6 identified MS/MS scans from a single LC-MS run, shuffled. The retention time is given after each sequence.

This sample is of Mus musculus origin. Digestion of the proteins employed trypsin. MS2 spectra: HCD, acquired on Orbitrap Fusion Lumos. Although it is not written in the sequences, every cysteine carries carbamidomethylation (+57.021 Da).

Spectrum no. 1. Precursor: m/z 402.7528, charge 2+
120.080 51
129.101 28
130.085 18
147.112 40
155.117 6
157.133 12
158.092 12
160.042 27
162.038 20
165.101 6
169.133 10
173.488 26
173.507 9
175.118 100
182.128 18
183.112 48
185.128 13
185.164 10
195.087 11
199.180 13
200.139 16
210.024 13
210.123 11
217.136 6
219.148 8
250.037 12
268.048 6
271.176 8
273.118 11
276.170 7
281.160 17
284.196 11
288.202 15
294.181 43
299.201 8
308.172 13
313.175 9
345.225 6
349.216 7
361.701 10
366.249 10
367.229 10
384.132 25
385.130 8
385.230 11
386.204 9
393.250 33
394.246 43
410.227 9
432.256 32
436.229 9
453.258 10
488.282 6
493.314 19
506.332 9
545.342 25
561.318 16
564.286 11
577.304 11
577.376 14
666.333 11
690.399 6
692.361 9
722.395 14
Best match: QVAIVFK - almost certain
What each peak is:
imm(F) 120.080
y1-H2O 129.101
y1-NH3 130.085
y1 147.112
a2 200.139
b2-H2O 210.123
a3 271.176
y2-H2O 276.170
b3-H2O 281.160
int VAI 284.196
y2 294.181
y3 393.250
b5-H2O 493.314
y4 506.332
y5 577.376
RT (min): 84.0

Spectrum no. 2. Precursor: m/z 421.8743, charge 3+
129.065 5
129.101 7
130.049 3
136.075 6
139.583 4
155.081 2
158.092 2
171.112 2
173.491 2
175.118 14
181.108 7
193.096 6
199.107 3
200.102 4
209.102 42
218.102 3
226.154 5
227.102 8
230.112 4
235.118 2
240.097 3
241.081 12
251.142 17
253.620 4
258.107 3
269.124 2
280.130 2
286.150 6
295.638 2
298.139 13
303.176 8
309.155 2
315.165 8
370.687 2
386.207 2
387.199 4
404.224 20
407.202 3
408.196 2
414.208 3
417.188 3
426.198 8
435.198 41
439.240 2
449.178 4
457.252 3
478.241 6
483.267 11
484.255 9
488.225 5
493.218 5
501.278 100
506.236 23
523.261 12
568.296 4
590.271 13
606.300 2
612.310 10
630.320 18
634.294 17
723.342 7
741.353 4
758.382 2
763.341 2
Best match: HAPEAQEPTQR - almost certain
What each peak is:
y1-NH3 158.092
int PT-CO 171.112
y1 175.118
a2 181.108
int PT 199.107
int AQ 200.102
b2 209.102
b4 2+ 218.102
int PE 227.102
int TQ 230.112
int QE-H2O 240.097
y4 2+ 251.142
b5 2+ 253.620
int QE 258.107
int APE-H2O 280.130
y2-NH3 286.150
int APE 298.139
y2 303.176
y6-H2O 2+ 370.687
y3-NH3 387.199
y3 404.224
a4 407.202
b4-H2O 417.188
int PEAQ 426.198
b4 435.198
a5 478.241
y4-H2O 483.267
y4-NH3 484.255
b5-H2O 488.225
y4 501.278
b5 506.236
a6 606.300
y5-H2O 612.310
y5 630.320
b6 634.294
y6-NH3 741.353
y6 758.382
b7 763.341
RT (min): 17.6

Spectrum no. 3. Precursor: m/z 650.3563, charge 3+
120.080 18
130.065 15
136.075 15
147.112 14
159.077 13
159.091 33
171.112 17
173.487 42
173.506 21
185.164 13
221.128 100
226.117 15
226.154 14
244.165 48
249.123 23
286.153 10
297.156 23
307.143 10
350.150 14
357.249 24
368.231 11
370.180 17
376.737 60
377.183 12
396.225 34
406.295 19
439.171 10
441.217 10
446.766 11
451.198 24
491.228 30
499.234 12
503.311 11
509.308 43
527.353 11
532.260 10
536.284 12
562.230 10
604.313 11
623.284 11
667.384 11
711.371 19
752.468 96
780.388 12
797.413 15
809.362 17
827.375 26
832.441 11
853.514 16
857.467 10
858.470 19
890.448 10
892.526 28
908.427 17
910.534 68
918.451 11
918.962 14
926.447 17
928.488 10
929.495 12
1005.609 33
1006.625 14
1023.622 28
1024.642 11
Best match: TFQTYWVLGTPQAVLPK - almost certain
What each peak is:
imm(F) 120.080
imm(Y) 136.075
y1 147.112
int GT 159.077
imm(W) 159.091
int LG 171.112
a2 221.128
int PQ 226.117
y2-H2O 226.154
y2 244.165
b2 249.123
int WV 286.153
int PQA 297.156
int YW 350.150
y3 357.249
y7 2+ 376.737
b3 377.183
int PQAV 396.225
y9-H2O 2+ 446.766
int TYW 451.198
y10-H2O 2+ 503.311
int PQAVL 509.308
y5 527.353
b5-H2O 623.284
y7 752.468
b6-H2O 809.362
b6 827.375
y8 853.514
y9-H2O 892.526
b7-H2O 908.427
y9 910.534
b7 926.447
y10-H2O 1005.609
y10 1023.622
RT (min): 166.2

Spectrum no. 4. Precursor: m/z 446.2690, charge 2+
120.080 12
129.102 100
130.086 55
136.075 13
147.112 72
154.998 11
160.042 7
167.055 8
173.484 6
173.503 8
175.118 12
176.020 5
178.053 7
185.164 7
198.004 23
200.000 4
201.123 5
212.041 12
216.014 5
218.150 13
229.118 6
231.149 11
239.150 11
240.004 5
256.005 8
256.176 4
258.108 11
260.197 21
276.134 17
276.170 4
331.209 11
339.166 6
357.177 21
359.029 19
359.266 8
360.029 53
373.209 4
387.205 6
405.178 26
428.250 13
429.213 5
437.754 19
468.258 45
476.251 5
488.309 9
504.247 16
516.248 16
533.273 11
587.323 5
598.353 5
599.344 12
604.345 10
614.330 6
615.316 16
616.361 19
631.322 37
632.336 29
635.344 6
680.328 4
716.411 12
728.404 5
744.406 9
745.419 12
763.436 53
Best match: KFQEVIK - almost certain
What each peak is:
imm(F) 120.080
y1-H2O 129.102
y1-NH3 130.086
y1 147.112
y2 260.197
b2 276.170
int QEV-H2O 339.166
int QEV 357.177
y3 359.266
b6 2+ 373.209
b3-NH3 387.205
int FQE 405.178
prec-NH3 2+ 437.754
y4 488.309
int FQEV 504.247
b4-NH3 516.248
b4 533.273
y5-H2O 598.353
y5-NH3 599.344
a5 604.345
b5-H2O 614.330
b5-NH3 615.316
y5 616.361
b5 632.336
b6-NH3 728.404
b6 745.419
y6 763.436
RT (min): 36.8

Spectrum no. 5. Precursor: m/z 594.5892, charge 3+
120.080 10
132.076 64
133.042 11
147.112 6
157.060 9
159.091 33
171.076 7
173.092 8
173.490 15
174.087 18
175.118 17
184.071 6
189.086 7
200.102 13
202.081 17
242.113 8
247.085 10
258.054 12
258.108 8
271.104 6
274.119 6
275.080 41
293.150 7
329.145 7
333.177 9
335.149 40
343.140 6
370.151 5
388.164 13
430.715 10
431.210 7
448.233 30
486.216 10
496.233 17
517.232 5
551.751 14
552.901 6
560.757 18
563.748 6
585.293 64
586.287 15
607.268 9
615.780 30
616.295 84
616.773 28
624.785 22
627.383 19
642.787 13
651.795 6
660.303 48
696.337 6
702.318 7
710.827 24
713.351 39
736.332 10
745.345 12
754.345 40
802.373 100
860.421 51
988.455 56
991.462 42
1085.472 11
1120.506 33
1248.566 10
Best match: NCSTAQEMFQHICR - almost certain
What each peak is:
imm(F) 120.080
imm(C(cam)) 133.042
int ST-H2O 171.076
int TA 173.092
y1 175.118
int ST 189.086
int AQ 200.102
a2 247.085
b2-NH3 258.054
int QE 258.108
b2 275.080
y4 2+ 293.150
int AQE 329.145
y2 335.149
y6 2+ 430.715
y3-NH3 431.210
y3 448.233
y7 2+ 496.233
y8-H2O 2+ 551.751
y8 2+ 560.757
y4 585.293
y9-H2O 2+ 615.780
y9 2+ 624.785
y10-NH3 2+ 651.795
y10 2+ 660.303
y11-NH3 2+ 702.318
y11 2+ 710.827
y5 713.351
y12-H2O 2+ 745.345
y12 2+ 754.345
y6 860.421
y7 991.462
y8 1120.506
y9 1248.566
Looks chimeric with: NSWGEPWGEK/2 at m/z 595.27, with y1 147.112, b2 202.081, y3 333.177, b3 388.164, y7 802.373, y8 988.455
RT (min): 84.4

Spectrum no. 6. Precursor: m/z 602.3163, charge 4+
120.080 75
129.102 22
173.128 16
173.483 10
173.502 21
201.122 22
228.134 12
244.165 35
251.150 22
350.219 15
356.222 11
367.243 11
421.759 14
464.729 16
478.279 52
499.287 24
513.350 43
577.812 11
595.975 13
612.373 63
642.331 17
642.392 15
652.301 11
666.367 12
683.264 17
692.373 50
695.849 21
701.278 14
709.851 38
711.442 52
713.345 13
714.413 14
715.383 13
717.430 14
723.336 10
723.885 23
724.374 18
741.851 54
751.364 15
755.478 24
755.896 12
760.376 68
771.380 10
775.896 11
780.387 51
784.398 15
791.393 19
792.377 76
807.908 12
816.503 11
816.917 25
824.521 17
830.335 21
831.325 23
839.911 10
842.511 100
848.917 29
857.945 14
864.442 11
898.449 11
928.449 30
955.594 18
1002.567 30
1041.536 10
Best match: HLVQVDFGNIEIIHSQDLSNK - almost certain
What each peak is:
imm(F) 120.080
y1-H2O 129.102
b2 251.150
b3 350.219
y8 2+ 464.729
b4 478.279
y10 2+ 577.812
y11 2+ 642.331
b6 692.373
y13 2+ 755.896
y14-NH3 2+ 775.896
y14 2+ 784.398
y7 791.393
y15 2+ 857.945
y8 928.449
y9 1041.536
Looks chimeric with: QDLDDNFISLEPLRK/3 at m/z 601.65, with y4 513.350, y5 642.392, b6 701.278, y6 755.478, y7 842.511, y8 955.594
RT (min): 127.4